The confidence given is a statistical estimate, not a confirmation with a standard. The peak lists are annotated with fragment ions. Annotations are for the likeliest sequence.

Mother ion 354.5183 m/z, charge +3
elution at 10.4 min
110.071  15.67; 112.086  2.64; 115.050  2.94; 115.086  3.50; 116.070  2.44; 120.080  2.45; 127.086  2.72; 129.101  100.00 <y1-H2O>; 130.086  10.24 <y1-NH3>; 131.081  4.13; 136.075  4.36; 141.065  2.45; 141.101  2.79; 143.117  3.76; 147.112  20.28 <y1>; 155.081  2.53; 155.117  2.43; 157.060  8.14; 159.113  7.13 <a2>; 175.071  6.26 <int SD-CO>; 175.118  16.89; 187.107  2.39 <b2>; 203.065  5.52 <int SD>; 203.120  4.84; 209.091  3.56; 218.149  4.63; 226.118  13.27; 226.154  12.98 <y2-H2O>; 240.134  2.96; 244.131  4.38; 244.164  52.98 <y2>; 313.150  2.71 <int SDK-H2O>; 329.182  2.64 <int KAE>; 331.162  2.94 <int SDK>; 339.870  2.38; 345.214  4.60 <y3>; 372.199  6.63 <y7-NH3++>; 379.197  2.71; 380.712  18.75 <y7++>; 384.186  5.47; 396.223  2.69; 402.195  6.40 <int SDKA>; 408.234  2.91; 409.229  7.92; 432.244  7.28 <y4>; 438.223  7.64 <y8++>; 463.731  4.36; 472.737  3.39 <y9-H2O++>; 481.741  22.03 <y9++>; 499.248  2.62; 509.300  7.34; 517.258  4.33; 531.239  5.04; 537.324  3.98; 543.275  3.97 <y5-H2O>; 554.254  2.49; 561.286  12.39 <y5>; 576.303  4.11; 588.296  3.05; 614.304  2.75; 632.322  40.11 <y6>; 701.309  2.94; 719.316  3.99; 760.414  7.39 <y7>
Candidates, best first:
  VSDKAESTPK	very strong
Formula: C44H76N12O18
Monoisotopic mass: 1060.5401 Da
Mass error: -6.6 ppm
Bonds covered: 9 of 9
Precursor neutral mass: 1060.533 Da

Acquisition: Proteins were digested with trypsin. Acquisition details: instrument Orbitrap Exploris 480, fragmentation HCD.